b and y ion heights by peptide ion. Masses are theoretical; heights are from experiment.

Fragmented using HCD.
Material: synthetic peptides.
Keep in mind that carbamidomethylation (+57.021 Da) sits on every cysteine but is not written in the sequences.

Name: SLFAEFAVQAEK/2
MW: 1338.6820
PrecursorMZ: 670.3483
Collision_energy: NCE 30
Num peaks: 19
147.113 12 y1
201.123 71 b2
276.155 6 y2
347.193 23 y3
348.192 42 b3
461.237 2 y8++
475.251 32 y4
548.271 7 b5
570.290 6 y10++
574.320 33 y5
645.357 48 y6
695.340 2 b6
766.377 1 b7
792.425 88 y7
865.445 1 b8
921.468 91 y8
992.505 100 y9
993.504 29 b9
1139.573 70 y10

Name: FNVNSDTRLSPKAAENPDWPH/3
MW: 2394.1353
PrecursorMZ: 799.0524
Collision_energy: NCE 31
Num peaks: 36
156.077 48 y1
253.130 100 y2
262.119 74 b2
326.148 1 y5++
361.187 10 b3
439.209 15 y3
475.230 2 b4
554.236 2 y4
562.262 1 b5
567.781 2 b10++
631.302 7 y11++
651.289 20 y5
680.354 1 b12++
715.873 10 b13++
751.392 4 b14++
765.331 7 y6
815.913 4 b15++
859.934 11 y15++
872.934 8 b16++
894.374 4 y7
917.448 4 y16++
921.461 2 b17++
934.438 4 b8
960.964 6 y17++
965.411 7 y8
978.974 24 b18++
1017.985 18 y18++
1036.448 9 y9
1047.522 4 b9
1067.519 15 y19++
1072.014 9 b19++
1124.541 5 y20++
1134.554 19 b10
1261.596 3 y11
1359.702 2 b12
1430.739 1 b13

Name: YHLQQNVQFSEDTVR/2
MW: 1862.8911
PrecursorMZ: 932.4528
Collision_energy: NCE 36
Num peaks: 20
175.119 14 y1
274.187 4 y2
301.130 100 b2
375.235 27 y3
414.214 35 b3
490.262 9 y4
542.272 5 b4
619.305 2 y5
670.331 2 b5
706.337 7 y6
784.374 2 b6
850.921 2 y14++
853.405 11 y7
883.442 2 b7
981.464 12 y8
1080.532 10 y9
1194.575 14 y10
1322.634 14 y11
1450.692 17 y12
1563.776 24 y13

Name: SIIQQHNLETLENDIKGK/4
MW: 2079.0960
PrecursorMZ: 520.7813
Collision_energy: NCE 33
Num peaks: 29
147.113 14 y1
201.123 86 b2
204.134 42 y2
223.160 8 y4++
332.229 58 y3
337.695 10 y6++
402.217 9 y7++
445.313 41 y4
458.759 18 y8++
504.267 2 y13+++
509.282 17 y9++
532.280 2 b9++
560.340 25 y5
573.804 3 y10++
589.639 3 y15+++
627.334 15 y16+++
630.346 3 y11++
639.346 3 b11++
674.383 78 y6
707.383 3 b6
755.897 16 y13++
803.426 100 y7
819.926 8 y14++
821.426 3 b7
874.944 3 b15++
916.510 35 y8
1017.557 36 y9
1146.600 11 y10
1373.727 2 y12